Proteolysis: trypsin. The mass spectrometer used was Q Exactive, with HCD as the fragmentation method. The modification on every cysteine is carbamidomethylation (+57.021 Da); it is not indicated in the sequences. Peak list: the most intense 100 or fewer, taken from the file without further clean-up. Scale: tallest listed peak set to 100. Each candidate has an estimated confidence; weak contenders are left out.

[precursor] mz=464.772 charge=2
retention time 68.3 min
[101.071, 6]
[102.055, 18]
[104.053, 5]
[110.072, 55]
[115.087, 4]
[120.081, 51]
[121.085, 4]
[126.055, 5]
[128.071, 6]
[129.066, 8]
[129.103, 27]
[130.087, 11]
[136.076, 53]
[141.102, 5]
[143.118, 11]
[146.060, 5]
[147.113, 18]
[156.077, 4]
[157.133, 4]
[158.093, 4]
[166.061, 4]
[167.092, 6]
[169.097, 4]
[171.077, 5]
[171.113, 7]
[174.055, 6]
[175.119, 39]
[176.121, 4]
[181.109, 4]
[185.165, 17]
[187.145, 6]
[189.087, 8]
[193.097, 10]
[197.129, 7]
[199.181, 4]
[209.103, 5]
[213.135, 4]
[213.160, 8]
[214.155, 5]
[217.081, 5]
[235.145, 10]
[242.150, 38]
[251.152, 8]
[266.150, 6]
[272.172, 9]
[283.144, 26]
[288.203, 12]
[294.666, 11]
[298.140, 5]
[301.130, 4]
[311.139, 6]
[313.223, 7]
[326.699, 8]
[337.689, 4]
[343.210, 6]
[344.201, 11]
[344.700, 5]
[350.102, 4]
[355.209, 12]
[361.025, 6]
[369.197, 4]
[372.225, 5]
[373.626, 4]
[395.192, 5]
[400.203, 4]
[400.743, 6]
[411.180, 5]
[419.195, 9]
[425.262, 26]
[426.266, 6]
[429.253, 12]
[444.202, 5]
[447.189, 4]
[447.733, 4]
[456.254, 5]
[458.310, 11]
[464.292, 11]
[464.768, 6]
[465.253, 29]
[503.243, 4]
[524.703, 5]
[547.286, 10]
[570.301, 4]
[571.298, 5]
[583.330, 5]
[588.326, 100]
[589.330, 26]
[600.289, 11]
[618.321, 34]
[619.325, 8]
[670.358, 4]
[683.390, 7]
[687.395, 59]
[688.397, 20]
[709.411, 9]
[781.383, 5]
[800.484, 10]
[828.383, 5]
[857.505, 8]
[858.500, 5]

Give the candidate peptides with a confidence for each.
AGLVYHLR (prob. 0.99)

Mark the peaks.
a2: 101.071
imm. H: 110.072
b2: 129.066
imm. Y: 136.076
int. GL-CO: 143.118
y1-NH3: 158.093
int. GL: 171.113
y1: 175.119
y1 isotope: 176.121
int. LV-CO: 185.165
int. LV: 213.160
a3: 214.155
b3: 242.150
int. HL: 251.152
y2: 288.203
y4++: 294.666
int. YH: 301.130
y5++: 344.201
y5++ isotope: 344.700
y6++: 400.743
y3: 425.262
y3 isotope: 426.266
y7++: 429.253
p-NH3++: 456.254
y4-NH3: 571.298
y4: 588.326
y4 isotope: 589.330
y5: 687.395
y5 isotope: 688.397
y6: 800.484
y7: 857.505